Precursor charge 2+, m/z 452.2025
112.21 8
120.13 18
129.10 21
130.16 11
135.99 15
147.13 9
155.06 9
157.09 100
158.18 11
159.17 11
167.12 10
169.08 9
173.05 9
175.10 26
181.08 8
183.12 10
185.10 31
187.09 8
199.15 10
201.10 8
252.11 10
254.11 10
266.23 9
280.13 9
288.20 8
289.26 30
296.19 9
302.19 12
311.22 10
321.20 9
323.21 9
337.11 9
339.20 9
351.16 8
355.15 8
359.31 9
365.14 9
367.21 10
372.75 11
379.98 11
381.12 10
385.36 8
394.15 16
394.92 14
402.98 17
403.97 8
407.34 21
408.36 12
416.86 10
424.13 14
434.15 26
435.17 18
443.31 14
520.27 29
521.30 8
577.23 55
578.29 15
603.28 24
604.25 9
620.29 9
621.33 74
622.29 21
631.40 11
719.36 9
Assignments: {"175.10": "y1", "719.36": "y5", "416.86": "y6++", "185.10": "b2", "520.27": "y4-H3PO4", "621.33": "y5-H3PO4", "167.12": "b2-H2O", "355.15": "b4-H3PO4", "631.40": "b6-H3PO4", "157.09": "a2", "443.31": "parent-H2O++", "120.13": "immonium F", "521.30": "y4-H3PO4 isotope", "622.29": "y5-H3PO4 isotope"}
Suggested sequence: ALTS(ph)FER
Confidence: moderate, 75%
Not ruled out: ALT(ph)SFER (very weak, 25%)
The site of the modification is ambiguous.
Protein match: Trifunctional enzyme subunit alpha, mitochondrial (HADHA, P40939); Location: 416-422; Taxon: Homo sapiens

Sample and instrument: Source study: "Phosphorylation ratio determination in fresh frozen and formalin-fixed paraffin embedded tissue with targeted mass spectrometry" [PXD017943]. Sample origin: Homo sapiens. Sample conditions: material: fresh frozen brain tissue; clinical group: normal brain. Instrument used: Orbitrap Fusion Lumos. Fragment m/z values are accurate only to about 0.5.